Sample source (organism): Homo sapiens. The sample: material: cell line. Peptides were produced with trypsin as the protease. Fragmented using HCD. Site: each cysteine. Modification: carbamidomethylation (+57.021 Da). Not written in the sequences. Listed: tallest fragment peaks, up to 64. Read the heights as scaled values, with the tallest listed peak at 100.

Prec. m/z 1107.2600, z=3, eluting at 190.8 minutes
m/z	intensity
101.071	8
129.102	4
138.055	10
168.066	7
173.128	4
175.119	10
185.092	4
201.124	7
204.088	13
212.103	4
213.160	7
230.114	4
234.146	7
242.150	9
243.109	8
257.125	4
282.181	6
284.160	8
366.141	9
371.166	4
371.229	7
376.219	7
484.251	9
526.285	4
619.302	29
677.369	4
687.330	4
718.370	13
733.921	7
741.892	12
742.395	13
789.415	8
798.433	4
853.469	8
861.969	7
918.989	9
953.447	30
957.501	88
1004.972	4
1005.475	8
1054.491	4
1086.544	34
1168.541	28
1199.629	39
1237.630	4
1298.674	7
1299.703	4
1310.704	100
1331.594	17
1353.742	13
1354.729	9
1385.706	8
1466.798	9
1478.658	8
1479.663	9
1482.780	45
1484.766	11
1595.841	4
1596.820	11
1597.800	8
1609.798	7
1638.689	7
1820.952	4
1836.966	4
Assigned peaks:
- 234.146: y2
- 376.219: y4
- 619.302: y7
- 718.370: y8
- 789.415: y9
- 957.501: y11
- 1086.544: y12
- 1199.629: y13
- 1298.674: y14
- 1385.706: y15
- 1482.780: y16
- 741.892: y16²⁺
- 1596.820: y17
- 1595.841: y33²⁺
- 230.114: b2
- 687.330: b7
- 1353.742: b14
- 677.369: b14²⁺
- 1466.798: b15
- 733.921: b15²⁺
- 861.969: b17²⁺
- 1836.966: b18
- 918.989: b18²⁺
- 129.102: y1-H2O
- 212.103: b2-H2O
- 1237.630: b13-NH3
- 853.469: b17-NH3²⁺
- 101.071: a1
- 173.128: internal SL-CO
- 185.092: internal PS
- 201.124: internal SL
- 213.160: internal VL
- 242.150: internal LQ
- 243.109: internal QN
- 257.125: internal QQ
- 284.160: internal PSV
- 371.166: internal QQN
- 484.251: internal LQQN
- 526.285: internal PSVLE
- 742.395: y16²⁺ iso1
Sequence: QTSLAGEKPTLGAVLQQNPSVLEPAAVGGEAASK at M+1
Chance of being right: 0.90
PTMs: none
Explained intensity: 60%
Bond coverage: 17 of 33
Species: Homo sapiens
Residues the ladder does not order: S3-E7, K8-V14, P24-A25, G28-E30, S33-K34